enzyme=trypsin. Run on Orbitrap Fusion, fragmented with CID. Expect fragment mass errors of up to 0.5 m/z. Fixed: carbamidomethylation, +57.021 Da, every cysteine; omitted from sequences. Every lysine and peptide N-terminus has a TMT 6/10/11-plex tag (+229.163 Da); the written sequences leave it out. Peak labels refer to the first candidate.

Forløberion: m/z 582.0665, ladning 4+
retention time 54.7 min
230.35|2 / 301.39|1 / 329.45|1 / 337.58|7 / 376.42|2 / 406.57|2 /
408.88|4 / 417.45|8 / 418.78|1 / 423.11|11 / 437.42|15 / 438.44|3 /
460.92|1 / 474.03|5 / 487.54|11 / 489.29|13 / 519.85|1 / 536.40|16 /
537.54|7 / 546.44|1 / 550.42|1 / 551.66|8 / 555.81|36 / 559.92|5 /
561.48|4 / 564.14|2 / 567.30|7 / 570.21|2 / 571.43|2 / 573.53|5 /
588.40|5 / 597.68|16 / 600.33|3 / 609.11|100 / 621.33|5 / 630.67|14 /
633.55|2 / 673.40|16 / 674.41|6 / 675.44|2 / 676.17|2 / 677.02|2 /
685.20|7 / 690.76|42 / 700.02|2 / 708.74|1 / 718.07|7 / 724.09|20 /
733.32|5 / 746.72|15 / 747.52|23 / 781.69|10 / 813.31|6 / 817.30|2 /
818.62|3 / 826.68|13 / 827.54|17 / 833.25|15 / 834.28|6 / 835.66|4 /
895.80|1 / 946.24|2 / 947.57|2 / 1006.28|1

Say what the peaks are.
m/z 437.42: y3 +YVR
m/z 536.40: y4 +V
m/z 673.40: y5 +H
m/z 833.25: y6 +C
m/z 417.45: y6 2+
m/z 474.03: y7 2+ +L
m/z 423.11: b4 2+
m/z 609.11: b7 2+ +EQD
m/z 690.76: b8 2+ +Y
m/z 597.68: b11 3+ +LCH
m/z 630.67: b12 3+ +V
m/z 826.68: b4-H2O
m/z 487.54: b5 2+ or b3
m/z 438.44: y3 isotope
m/z 537.54: y4 isotope
m/z 674.41: y5 isotope
m/z 834.28: y6 isotope

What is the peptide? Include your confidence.
  ASVKEQDYLCHVYVR [0.99]

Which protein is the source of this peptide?
Synaptobrevin homolog YKT6 (YKT6, O15498), residues 57 to 71.

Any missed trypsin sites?
Missed after K4; count 1.

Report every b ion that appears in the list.
b4, b7, b8, b11 and b12.

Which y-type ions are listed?
y3, y4, y5, y6 and y7.